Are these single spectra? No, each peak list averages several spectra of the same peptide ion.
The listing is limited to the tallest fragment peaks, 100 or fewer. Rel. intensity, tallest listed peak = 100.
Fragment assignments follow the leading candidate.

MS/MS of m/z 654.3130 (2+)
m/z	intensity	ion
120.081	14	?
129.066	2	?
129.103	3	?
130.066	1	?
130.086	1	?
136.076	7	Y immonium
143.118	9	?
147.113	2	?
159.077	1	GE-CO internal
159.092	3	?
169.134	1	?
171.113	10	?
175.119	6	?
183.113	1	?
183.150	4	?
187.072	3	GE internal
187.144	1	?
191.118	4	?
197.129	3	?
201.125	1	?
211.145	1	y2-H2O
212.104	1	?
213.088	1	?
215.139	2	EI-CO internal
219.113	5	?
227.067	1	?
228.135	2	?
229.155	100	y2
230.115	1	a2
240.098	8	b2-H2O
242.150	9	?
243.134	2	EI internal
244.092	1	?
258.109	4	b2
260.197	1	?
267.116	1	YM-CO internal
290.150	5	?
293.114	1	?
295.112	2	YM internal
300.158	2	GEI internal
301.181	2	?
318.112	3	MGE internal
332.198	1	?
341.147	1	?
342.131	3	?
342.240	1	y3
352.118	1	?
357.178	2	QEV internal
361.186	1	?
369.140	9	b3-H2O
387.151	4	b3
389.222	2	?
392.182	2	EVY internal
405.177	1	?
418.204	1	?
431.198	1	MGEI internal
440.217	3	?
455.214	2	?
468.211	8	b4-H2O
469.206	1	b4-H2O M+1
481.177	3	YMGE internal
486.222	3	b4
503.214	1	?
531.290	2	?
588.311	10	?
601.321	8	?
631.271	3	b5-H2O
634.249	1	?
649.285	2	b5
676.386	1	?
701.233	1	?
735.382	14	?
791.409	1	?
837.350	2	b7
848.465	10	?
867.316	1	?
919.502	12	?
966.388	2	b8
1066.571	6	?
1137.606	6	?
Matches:
1. EQEVYMGEIPL - 99%
Modified residues: none
Monoisotopic mass: 1306.6115 Da
Share of listed intensity explained: 49%
Bonds covered: 7 of 10
Residues whose order the peaks leave open: E1-Q2, M6-G7, P10-L11

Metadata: Organism(s): Escherichia coli. The data were collected using HCD fragmentation.